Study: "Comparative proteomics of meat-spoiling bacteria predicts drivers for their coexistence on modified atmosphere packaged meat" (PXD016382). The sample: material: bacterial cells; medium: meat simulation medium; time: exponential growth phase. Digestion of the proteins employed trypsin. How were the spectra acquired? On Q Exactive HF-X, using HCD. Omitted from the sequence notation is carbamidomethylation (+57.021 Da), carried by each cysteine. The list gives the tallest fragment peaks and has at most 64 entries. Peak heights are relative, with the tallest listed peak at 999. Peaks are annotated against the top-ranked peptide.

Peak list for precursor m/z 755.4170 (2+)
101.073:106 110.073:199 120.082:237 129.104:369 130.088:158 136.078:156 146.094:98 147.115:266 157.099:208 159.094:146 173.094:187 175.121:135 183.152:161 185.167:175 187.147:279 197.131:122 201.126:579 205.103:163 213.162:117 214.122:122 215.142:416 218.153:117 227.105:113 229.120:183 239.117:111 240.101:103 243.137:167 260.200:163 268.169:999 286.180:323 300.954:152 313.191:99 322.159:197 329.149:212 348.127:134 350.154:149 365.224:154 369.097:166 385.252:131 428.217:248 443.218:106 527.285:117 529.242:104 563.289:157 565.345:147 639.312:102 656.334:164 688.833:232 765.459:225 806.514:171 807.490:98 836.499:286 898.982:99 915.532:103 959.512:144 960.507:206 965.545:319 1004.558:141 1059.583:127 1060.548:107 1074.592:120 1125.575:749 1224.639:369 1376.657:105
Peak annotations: 120.082 imm(F), 129.104 y1-H2O, 130.088 y1-NH3, 147.115 y1, 173.094 b2, 185.167 internal IV-CO, 187.147 internal TI-CO, 197.131 internal TI-H2O, 201.126 y2-NH3, 213.162 internal IV, 215.142 internal TI, 218.153 y2, 268.169 b3-H2O, 286.180 b3, 365.224 y3, 385.252 b4, 563.289 y10++, 565.345 y5, 765.459 y7, 836.499 y8, 965.545 y9, 1125.575 y10, 1224.639 y11
Putative peptide: ATIVCEASLSLFAK
Confidence in the match: 99%
Bonds covered: 10 of 13
Protein: Ribonuclease 3 (rnc, A0A2R8A0L4)
Location: 80-93
Observed mass: 1508.819 Da
Stretches of unproven order: A1-T2, S8-L9, S10-L11